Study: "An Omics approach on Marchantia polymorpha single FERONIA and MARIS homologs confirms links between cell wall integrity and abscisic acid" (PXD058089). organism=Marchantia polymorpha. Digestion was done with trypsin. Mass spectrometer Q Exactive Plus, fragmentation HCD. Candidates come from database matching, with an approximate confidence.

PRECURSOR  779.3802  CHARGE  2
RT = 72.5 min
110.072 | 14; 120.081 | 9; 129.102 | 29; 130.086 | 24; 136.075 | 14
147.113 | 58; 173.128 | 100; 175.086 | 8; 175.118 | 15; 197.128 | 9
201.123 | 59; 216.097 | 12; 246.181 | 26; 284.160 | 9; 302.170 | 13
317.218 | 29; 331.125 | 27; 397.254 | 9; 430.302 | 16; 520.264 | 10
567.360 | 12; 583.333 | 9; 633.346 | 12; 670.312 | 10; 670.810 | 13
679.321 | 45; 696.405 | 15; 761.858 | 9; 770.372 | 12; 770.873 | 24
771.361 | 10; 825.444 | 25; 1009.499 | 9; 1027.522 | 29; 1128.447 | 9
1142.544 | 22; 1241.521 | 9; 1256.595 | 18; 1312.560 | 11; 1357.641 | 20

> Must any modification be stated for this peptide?
No, none to report.

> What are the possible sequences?
SLTNDWEEHLSVK - very strong

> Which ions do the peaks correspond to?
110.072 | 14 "imm. H"; 120.081 | 9 "?"; 129.102 | 29 "y1-H2O"; 130.086 | 24 "y1-NH3"; 136.075 | 14 "?"
147.113 | 58 "y1"; 173.128 | 100 "a2"; 175.086 | 8 "?"; 175.118 | 15 "?"; 197.128 | 9 "?"
201.123 | 59 "b2"; 216.097 | 12 "TN internal"; 246.181 | 26 "y2"; 284.160 | 9 "b3-H2O"; 302.170 | 13 "b3"
317.218 | 29 "?"; 331.125 | 27 "TND internal"; 397.254 | 9 "?"; 430.302 | 16 "?"; 520.264 | 10 "?"
567.360 | 12 "?"; 583.333 | 9 "?"; 633.346 | 12 "?"; 670.312 | 10 "y11-H2O^2"; 670.810 | 13 "y11-NH3^2"
679.321 | 45 "y11^2"; 696.405 | 15 "?"; 761.858 | 9 "?"; 770.372 | 12 "prec-H2O^2"; 770.873 | 24 "prec-NH3^2"
771.361 | 10 "?"; 825.444 | 25 "?"; 1009.499 | 9 "y8-H2O"; 1027.522 | 29 "y8"; 1128.447 | 9 "?"
1142.544 | 22 "y9"; 1241.521 | 9 "?"; 1256.595 | 18 "y10"; 1312.560 | 11 "?"; 1357.641 | 20 "y11"

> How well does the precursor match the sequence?
The m/z should be 779.3808 in theory, so the error is -0.8 ppm.

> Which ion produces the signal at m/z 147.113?
mz=147.113; ion=y1; description=the last residue (K), charge 1+